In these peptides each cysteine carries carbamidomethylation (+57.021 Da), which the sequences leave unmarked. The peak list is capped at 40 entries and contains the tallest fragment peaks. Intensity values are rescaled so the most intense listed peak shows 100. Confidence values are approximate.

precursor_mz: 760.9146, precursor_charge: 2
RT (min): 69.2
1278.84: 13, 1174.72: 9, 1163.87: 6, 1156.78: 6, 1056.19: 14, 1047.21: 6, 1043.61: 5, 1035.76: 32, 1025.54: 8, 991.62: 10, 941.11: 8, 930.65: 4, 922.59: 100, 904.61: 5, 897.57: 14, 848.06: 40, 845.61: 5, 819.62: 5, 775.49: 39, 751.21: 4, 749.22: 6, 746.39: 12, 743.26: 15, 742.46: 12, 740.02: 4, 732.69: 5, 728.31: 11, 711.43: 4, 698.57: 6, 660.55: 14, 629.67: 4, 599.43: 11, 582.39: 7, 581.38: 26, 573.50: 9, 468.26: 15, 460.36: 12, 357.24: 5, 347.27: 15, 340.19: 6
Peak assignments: 340.19: b3-H2O; 347.27: y3; 460.36: y4; 468.26: b4-H2O; 573.50: y5; 581.38: b5-H2O; 599.43: b5; 660.55: y6; 746.39: b6; 775.49: y7; 904.61: y8-H2O; 922.59: y8; 930.65: b8-H2O; 1035.76: y9; 1043.61: b9-H2O; 1156.78: b10-H2O; 1163.87: y10; 1174.72: b10; 1278.84: y11
Candidates, best first: {"ELDQLFN[Deamidated]SILSLK": "99%"}
PTMs: deamidation on N7; Elemental formula: C69H113N15O23; Monoisotopic mass: 1519.8134 Da; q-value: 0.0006; From protein: Uncharacterized protein YerC (yerC, Q7BVT7); Position in protein: 10-22; Residues whose order the peaks leave open: E1-L2, S11-K13

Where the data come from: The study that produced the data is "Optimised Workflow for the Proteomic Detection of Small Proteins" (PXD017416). Species: Bacillus subtilis subsp. subtilis str. 168. The sample: strain: 168 trp+; material: cells (intracellular proteins); extract: Lys-C digest; method: LTQ Orbitrap Elite, CID. Fragmented by CID. Low-resolution MS/MS; allow 0.5 m/z on fragment masses.